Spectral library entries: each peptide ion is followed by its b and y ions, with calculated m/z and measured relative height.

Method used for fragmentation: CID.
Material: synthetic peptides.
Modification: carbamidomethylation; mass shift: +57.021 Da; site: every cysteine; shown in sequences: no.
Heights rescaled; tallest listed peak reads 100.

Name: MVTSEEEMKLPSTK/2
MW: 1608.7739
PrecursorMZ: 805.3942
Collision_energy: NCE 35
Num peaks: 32
231.12 2 b2
248.16 3 y2
332.16 6 b3
335.19 6 y3
402.74 2 y7²⁺
419.20 2 b4
432.25 88 y4
531.78 3 y9²⁺
545.33 50 y5
548.24 4 b5
589.78 3 b10²⁺
596.30 4 y10²⁺
638.30 2 b11²⁺
639.82 23 y11²⁺
673.42 44 y6
677.28 7 b6
681.82 10 b12²⁺
690.34 81 y12²⁺
732.34 8 b13²⁺
739.87 16 y13²⁺
933.51 22 y8
937.36 19 b8
1062.55 34 y9
1065.46 18 b9
1178.54 100 b10
1191.59 12 y10
1275.60 3 b11
1278.62 17 y11
1362.63 6 b12
1379.67 24 y12
1463.68 3 b13
1478.74 1 y13

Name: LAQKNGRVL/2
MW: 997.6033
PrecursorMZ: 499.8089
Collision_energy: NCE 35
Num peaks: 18
185.13 10 b2
222.65 2 y4²⁺
231.17 2 y2
313.19 15 b3
343.72 7 y6²⁺
384.73 13 b7²⁺
387.27 3 y3
407.75 27 y7²⁺
434.26 47 b8²⁺
441.28 7 b4
443.27 100 y8²⁺
444.29 22 y4
555.32 10 b5
558.34 93 y5
686.43 53 y6
768.45 2 b7
814.49 11 y7
885.53 2 y8

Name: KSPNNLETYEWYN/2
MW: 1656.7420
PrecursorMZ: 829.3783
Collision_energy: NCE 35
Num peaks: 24
296.12 22 y2
313.19 1 b3
427.23 1 b4
482.20 22 y3
524.26 5 b9²⁺
541.27 4 b5
588.78 4 b10²⁺
611.25 15 y4
654.36 24 b6
681.82 31 b11²⁺
763.35 100 b12²⁺
774.31 17 y5
783.40 48 b7
875.36 25 y6
884.45 26 b8
1004.40 21 y7
1047.51 44 b9
1117.48 12 y8
1176.55 80 b10
1231.53 2 y9
1345.57 3 y10
1362.63 85 b11
1442.62 9 y11
1525.70 6 b12

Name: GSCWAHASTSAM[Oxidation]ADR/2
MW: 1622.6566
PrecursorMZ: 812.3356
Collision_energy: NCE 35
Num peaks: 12
531.74 100 y10²⁺
632.25 88 b12²⁺
666.29 12 y6
699.27 62 b6
740.31 25 y13²⁺
767.34 25 y7
770.30 50 b7
854.37 75 y8
925.40 88 y9
1062.46 75 y10
1133.50 38 y11
1449.55 12 b14

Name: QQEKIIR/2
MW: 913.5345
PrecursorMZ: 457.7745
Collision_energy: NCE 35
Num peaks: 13
175.12 19 y1
257.12 9 b2
288.20 11 y2
314.18 2 b5²⁺
370.72 4 b6²⁺
386.17 4 b3
393.75 10 y6²⁺
401.29 20 y3
514.26 5 b4
627.35 4 b5
658.42 67 y5
740.43 11 b6
786.48 100 y6

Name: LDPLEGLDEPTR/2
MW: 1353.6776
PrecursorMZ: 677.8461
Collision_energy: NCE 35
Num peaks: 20
229.12 1 b2
326.17 1 b3
373.22 6 y3
439.26 2 b4
502.26 5 y4
563.79 100 y10²⁺
568.30 11 b5
617.29 8 y5
621.30 4 y11²⁺
625.32 5 b6
730.37 2 y6
738.40 7 b7
787.39 15 y7
853.43 3 b8
916.44 7 y8
982.47 5 b9
1029.52 1 y9
1079.53 1 b10
1126.57 4 y10
1180.57 2 b11